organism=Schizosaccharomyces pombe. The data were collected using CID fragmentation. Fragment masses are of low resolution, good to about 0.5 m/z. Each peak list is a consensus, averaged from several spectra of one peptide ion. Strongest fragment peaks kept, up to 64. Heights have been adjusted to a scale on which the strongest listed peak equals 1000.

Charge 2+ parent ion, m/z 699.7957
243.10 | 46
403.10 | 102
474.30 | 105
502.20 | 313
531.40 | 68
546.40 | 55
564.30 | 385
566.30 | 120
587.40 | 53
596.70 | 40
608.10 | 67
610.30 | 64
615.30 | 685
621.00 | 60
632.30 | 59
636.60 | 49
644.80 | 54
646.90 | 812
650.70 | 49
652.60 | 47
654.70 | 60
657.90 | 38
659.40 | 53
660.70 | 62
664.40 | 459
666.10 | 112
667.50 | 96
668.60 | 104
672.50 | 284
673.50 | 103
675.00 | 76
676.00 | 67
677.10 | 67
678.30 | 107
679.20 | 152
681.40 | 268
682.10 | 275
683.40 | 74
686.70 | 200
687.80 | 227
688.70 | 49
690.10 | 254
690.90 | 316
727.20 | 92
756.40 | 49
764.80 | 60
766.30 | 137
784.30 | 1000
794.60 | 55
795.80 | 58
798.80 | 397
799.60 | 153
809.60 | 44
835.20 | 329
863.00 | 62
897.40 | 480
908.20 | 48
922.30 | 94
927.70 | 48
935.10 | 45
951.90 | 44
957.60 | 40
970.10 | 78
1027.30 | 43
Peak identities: 564.30 y5+ | 727.20 y6+ +Y | 784.30 y7+ +G | 897.40 y8+ +L | 403.10 b4+ | 502.20 b5+ +V | 615.30 b6+ +L | 672.50 b7+ +G | 835.20 b8+ +Y | 922.30 b9+ +S | 546.40 y5-H2O+ | 766.30 y7-H2O+ | 474.30 a5+ | 690.90 parent-H2O++ | 673.50 b7+ 13C
Putative peptide: C[Pyro-carbamidomethyl]SDGVLGYSDSQK
Confidence: 99%
Runners-up: -
Mods: cyclised carbamidomethylation on C1; Monoisotopic mass: 1397.5769 Da; Cleavages seen: 6 of 12